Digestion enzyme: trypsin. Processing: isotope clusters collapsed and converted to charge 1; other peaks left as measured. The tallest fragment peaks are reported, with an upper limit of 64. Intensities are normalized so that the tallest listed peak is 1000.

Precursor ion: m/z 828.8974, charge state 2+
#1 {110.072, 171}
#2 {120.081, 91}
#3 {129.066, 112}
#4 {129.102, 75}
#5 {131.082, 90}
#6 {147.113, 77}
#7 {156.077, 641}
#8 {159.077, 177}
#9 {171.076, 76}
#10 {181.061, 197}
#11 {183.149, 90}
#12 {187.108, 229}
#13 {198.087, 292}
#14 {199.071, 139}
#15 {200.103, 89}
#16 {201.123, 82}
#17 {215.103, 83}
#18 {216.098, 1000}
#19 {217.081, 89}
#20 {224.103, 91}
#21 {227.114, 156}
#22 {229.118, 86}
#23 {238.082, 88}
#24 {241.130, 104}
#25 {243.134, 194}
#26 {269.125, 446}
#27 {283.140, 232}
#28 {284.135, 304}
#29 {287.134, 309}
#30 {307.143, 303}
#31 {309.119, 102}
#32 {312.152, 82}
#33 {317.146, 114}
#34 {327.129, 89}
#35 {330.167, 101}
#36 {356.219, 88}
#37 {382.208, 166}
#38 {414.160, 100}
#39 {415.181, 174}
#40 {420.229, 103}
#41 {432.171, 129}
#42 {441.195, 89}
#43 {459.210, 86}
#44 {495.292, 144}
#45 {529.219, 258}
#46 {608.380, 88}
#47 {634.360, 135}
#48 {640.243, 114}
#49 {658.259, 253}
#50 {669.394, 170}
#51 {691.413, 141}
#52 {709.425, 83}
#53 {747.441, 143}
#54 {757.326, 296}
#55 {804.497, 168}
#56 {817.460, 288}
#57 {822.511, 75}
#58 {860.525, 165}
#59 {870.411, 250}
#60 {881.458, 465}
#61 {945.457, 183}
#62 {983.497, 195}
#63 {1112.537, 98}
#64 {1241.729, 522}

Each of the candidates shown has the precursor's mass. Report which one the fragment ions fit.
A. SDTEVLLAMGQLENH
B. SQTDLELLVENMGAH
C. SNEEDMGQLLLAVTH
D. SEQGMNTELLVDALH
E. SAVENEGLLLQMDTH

B

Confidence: 99%
Explained peaks:
110.072,Imm-H
156.077,y1
198.087,b2-H2O
199.071,b2-NH3
216.098,b2
227.114,y2
284.135,y3
317.146,b3
330.167,internal-TDL
356.219,internal-LEL
414.160,b4-H2O
415.181,y4
432.171,b4
459.210,internal-TDLE
529.219,y5
640.243,y6-H2O
658.259,y6
757.326,y7
870.411,y8
983.497,y9
1112.537,y10